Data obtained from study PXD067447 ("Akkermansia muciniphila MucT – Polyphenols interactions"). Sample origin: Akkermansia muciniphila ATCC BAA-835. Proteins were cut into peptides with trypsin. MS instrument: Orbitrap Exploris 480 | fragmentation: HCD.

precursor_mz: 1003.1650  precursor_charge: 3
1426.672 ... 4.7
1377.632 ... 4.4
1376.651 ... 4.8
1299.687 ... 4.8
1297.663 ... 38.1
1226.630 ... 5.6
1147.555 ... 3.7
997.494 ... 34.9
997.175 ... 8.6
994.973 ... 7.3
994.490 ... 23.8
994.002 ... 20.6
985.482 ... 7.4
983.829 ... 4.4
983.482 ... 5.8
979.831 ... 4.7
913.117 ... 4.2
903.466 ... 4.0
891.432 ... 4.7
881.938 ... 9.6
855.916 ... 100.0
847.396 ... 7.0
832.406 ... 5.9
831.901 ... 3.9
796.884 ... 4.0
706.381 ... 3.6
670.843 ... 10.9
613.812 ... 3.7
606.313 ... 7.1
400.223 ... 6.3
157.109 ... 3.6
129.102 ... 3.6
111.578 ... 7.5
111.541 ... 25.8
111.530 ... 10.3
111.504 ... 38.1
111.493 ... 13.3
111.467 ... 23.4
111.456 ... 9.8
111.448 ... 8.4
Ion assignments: 1226.630: y11 | 613.812: y11++ | 1297.663: y12 +A | 400.223: b6++ | 606.313: b10++ | 670.843: b11++ +E | 855.916: b15++ | 891.432: b16++ +A | 157.109: y1-H2O | 847.396: b15-NH3++ | 997.175: precursor-H2O+++ | 997.494: precursor-NH3+++
Top candidate: RKPSC(pam)RPVSEESPADAPGQLTSHYAPR
Reliability: 35%
Competing matches: none in contention